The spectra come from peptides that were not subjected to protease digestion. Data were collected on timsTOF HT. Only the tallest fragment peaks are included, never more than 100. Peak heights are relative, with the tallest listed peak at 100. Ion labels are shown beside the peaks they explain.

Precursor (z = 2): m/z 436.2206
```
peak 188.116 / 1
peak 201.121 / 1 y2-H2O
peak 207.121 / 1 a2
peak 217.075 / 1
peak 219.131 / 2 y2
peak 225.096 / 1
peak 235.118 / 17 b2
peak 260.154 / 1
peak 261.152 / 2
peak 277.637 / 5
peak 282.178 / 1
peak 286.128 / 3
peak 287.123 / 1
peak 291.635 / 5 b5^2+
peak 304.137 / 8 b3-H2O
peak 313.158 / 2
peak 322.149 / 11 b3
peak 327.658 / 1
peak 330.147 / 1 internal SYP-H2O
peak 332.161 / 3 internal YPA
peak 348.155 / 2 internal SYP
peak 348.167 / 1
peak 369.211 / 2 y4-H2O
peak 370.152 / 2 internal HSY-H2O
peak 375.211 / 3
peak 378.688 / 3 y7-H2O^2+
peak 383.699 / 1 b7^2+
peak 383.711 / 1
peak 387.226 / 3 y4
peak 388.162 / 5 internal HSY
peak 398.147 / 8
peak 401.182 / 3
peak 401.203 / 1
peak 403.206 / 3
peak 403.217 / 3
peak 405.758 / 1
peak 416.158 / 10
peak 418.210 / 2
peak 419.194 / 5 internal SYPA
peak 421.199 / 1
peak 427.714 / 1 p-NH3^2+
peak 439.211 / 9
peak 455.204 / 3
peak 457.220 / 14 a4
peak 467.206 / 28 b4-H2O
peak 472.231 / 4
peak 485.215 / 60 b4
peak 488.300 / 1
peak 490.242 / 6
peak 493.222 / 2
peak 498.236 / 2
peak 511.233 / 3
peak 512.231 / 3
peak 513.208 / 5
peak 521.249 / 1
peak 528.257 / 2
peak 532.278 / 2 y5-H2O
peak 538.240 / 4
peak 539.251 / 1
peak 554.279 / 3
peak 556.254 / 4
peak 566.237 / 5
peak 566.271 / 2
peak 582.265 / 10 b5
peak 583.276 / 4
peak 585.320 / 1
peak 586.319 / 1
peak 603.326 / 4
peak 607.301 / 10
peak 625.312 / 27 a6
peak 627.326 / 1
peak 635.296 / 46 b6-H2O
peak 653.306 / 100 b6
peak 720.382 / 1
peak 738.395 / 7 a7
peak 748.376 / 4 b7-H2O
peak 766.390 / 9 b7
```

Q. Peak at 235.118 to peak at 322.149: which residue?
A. Peak-to-peak difference 87.031; matches serine (S), residue mass 87.032.

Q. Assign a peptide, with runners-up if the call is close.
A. PHSYPALS
ID confidence: 98%

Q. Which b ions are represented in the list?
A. b2, b3, b4, b5, b6 and b7.

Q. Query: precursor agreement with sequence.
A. The calculated m/z comes out at 436.2191, for an error of +3.5 ppm.